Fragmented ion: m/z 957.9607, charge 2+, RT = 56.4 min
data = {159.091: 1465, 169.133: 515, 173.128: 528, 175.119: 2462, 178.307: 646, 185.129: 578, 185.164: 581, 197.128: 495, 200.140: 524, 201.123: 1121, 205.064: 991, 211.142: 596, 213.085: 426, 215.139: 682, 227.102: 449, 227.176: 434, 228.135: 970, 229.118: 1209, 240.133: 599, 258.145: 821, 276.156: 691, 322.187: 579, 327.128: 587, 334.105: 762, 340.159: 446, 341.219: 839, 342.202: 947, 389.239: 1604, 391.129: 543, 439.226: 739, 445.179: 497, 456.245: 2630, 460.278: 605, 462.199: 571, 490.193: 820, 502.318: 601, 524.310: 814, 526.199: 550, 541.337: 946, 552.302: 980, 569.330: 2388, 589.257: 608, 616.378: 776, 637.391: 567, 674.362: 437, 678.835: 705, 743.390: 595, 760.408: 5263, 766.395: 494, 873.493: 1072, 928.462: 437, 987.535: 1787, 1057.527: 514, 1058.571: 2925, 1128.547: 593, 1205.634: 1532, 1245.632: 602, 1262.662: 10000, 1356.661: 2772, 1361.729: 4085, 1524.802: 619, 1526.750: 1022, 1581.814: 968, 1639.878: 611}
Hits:
  GM(+15.99)EGYVGFANLPNQVFR (0.99)
Molecular formula: C86H127N23O25S | Theoretical neutral mass: 1913.9094 Da | Backbone bonds with an ion: 12 of 16 | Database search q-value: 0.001 | Observed mass: 1913.907 Da | Stretches of unproven order: G1-M2, P12-V15
Peak annotations:
  1262.662 y11
  760.408 y6
  1361.729 y12
  1058.571 y9
  175.119 y1
  987.535 y8
  1205.634 y10
  873.493 y7
  205.064 b2
  228.135 int(NL)
  1581.814 y14
  490.193 b5-CH4SO
  334.105 b3
  439.226 int(NLPN)
  1524.802 y13
  589.257 b6-CH4SO
  1245.632 y11-NH3
  211.142 int(LP)
  327.128 b4-CH4SO
  322.187 y2
  391.129 b4
  200.140 int(NL-CO)
  340.159 int(PNQ)

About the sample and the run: For digestion, trypsin was used. Note that the instrument was Orbitrap Fusion Lumos.